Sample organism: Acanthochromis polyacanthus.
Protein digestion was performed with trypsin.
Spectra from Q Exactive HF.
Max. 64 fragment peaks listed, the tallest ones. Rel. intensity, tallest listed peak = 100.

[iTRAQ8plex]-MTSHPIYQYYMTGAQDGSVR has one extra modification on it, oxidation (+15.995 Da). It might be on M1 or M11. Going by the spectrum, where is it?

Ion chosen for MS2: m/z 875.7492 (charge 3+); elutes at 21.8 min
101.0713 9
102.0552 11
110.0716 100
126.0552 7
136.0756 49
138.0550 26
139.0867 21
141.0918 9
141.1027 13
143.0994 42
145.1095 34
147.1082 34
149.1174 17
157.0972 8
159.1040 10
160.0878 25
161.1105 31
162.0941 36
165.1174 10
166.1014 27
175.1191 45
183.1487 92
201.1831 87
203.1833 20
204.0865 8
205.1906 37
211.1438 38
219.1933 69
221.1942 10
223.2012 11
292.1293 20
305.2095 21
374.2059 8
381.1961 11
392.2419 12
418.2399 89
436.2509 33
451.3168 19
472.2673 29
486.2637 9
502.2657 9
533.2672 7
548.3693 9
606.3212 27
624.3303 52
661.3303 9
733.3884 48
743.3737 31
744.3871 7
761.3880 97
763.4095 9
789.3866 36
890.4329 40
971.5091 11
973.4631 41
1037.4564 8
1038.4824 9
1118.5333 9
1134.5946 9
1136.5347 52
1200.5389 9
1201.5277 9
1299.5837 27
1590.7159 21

It is on M11, making the peptide [iTRAQ8plex]-MTSHPIYQYYM[Oxidation]TGAQDGSVR. On the basis of b1 at 436.2509, b3 at 624.3303 and b4 at 761.3880, the site that fits is M11, not M1.

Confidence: almost certain, 99%
Fragment annotation: 110.0716 is immonium H; 761.3880 is b4; 418.2399 is y4; 1136.5347 is y11-64; 624.3303 is b3; 136.0756 is immonium Y; 175.1191 is y1; 973.4631 is y10-64; 890.4329 is y9; 789.3866 is y8; 436.2509 is b1; 743.3737 is b4-18; 606.3212 is b3-18; 305.2095 is intact tag; 1590.7159 is y14-64; 381.1961 is b4^2; 1134.5946 is b7; 486.2637 is b6^2; 661.3303 is y6; 502.2657 is internal PIYQ; 101.0713 is immonium Q; 1038.4824 is b15-17^2; 1200.5389 is y11; 374.2059 is internal PIY; 1037.4564 is y10; 533.2672 is y5